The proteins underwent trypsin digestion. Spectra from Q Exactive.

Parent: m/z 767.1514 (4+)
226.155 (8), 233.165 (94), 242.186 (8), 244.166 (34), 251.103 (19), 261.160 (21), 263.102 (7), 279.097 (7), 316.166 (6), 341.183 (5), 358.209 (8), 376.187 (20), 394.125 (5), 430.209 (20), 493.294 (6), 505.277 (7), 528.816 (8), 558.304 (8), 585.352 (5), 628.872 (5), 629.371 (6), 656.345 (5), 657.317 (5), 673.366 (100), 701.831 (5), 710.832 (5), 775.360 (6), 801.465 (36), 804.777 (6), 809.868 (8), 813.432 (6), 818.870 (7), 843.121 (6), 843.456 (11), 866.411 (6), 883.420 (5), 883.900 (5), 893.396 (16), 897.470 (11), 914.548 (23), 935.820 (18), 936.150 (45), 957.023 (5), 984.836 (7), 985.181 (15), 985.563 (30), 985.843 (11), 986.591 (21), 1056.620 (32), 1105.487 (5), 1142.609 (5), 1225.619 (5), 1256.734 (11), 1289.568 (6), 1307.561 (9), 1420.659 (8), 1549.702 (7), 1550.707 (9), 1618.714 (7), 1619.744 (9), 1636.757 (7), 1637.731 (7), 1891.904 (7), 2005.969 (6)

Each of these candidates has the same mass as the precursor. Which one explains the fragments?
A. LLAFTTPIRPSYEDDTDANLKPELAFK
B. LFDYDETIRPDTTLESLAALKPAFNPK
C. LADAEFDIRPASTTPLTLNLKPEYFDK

Option B, LFDYDETIRPDTTLESLAALKPAFNPK. The b and y ion matches total 1 for A, 20 for B and 2 for C.

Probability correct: 99%
Marked peaks: y2-18 = 226.155 | a2 = 233.165 | int LK = 242.186 | y2 = 244.166 | int DY-28 = 251.103 | b2 = 261.160 | int FD = 263.102 | int DY = 279.097 | int PAF = 316.166 | y3-17 = 341.183 | y3 = 358.209 | b3 = 376.187 | int DYD = 394.125 | int PAFN = 430.209 | y9(2+) = 493.294 | y4 = 505.277 | y10(2+) = 528.816 | y11(2+) = 585.352 | y12(2+) = 628.872 | y12(2+) 13C = 629.371 | y6-17 = 656.345 | y6 = 673.366 | b13-18(2+) = 775.360 | y7 = 801.465 | y22(3+) = 804.777 | y23(3+) = 843.121 | y23(3+) 13C = 843.456 | y24(3+) = 897.470 | y8 = 914.548 | y25(3+) = 935.820 | y25(3+) 13C = 936.150 | y18(2+) = 957.023 | y26(3+) = 984.836 | y10 = 1056.620 | y12 = 1256.734 | b13-18 = 1549.702 | b13-17 = 1550.707